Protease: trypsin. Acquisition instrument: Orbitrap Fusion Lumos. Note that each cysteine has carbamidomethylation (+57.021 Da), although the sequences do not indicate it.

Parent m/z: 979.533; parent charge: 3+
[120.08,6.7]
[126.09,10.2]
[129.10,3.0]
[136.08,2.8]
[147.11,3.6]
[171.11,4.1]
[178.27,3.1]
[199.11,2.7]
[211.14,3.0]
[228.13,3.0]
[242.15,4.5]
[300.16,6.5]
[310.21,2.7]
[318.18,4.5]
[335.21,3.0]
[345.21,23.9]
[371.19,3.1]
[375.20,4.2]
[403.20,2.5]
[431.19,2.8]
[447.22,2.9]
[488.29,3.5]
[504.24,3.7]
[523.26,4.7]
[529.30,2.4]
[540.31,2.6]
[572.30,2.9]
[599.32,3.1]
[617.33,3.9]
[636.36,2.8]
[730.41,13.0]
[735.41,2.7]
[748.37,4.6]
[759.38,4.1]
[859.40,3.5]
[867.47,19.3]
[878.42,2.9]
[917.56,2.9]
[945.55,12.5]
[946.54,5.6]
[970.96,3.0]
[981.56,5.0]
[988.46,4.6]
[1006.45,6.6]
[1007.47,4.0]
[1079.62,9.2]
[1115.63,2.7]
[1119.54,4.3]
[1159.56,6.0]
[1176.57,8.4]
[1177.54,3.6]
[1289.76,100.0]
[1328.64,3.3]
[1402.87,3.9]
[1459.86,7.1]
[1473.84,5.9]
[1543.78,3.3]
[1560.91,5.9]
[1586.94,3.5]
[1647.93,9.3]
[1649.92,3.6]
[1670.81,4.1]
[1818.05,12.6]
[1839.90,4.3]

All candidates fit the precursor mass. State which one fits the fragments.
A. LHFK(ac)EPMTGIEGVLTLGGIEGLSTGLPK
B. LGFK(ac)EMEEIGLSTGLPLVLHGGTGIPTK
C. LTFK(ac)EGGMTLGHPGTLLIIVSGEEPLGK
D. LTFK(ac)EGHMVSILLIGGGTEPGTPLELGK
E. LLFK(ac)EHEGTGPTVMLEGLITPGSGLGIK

LGFK(ac)EMEEIGLSTGLPLVLHGGTGIPTK, listed as B. Count of matched b and y ions: 1 for A, 19 for B, 3 for C, 1 for D and 1 for E.

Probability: 90%
Matched peaks:
1289.76 y13
345.21 y3
867.47 y9
730.41 y8
1818.05 y19
126.09 imm(K(ac)-NH3)
1647.93 y17
1079.62 y11
1176.57 b10
1459.86 y15
120.08 imm(F)
1006.45 b8
300.16 K(ac)E internal
1560.91 y16
748.37 b6
318.18 b3
1119.54 b9
375.20 GFK(ac) internal
171.11 b2
617.33 b5
504.24 GFK(ac)E internal
147.11 y1
859.40 b7-H2O
488.29 b4
599.32 b5-H2O
129.10 y1-H2O
211.14 LP internal
447.22 FK(ac)E internal
199.11 PT internal
310.21 PLV internal
540.31 y11²⁺